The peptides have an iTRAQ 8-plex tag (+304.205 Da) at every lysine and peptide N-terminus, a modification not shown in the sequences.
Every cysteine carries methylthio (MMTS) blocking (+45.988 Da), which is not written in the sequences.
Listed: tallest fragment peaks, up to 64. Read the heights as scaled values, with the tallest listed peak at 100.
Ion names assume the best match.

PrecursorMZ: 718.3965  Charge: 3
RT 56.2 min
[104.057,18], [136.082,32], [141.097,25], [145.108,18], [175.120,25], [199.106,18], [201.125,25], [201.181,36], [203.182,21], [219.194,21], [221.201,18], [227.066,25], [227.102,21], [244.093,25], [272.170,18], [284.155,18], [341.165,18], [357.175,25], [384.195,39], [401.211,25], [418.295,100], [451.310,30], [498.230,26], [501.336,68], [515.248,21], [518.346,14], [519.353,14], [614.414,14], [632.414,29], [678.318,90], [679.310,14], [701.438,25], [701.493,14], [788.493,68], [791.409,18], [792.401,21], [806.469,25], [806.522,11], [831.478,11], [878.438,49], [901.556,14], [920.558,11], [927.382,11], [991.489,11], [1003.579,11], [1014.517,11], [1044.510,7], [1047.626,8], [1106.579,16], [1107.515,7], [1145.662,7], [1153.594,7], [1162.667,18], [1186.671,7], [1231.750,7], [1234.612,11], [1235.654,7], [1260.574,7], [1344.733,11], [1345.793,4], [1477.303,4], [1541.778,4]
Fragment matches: 175.120 (y1+), 199.106 (int(PE-CO)), 201.125 (int(IS)), 227.102 (int(PE)), 244.093 (int(QD)), 357.175 (int(LQD)), 384.195 (y3-NH3+), 401.211 (y3+), 418.295 (b1+), 498.230 (y4-NH3+), 501.336 (b2-H2O+), 515.248 (y4+), 519.353 (b2+), 614.414 (b3-H2O+), 678.318 (y5+), 701.438 (b4-H2O+), 788.493 (b5-H2O+), 791.409 (y6+), 878.438 (y7+), 901.556 (b6-H2O+), 1047.626 (b7+), 1162.667 (b8+), 1234.612 (y10+)
Best candidate: ITISSLQDLSIYNPER, 99%
Theoretical neutral mass: 2152.1683 Da; Precursor mass error: -0.3 ppm; Backbone bonds with an ion: 11 of 15; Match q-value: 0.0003; Protein: Insulin-like growth factor 2 mRNA-binding protein 2 (IGF2BP2, Q9Y6M1)

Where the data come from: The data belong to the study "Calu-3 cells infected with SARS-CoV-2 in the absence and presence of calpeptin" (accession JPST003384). Biological source: Homo sapiens. Experimental condition: strain: Calu-3; material: cells. Digestion: trypsin. Measured on TripleTOF 5600.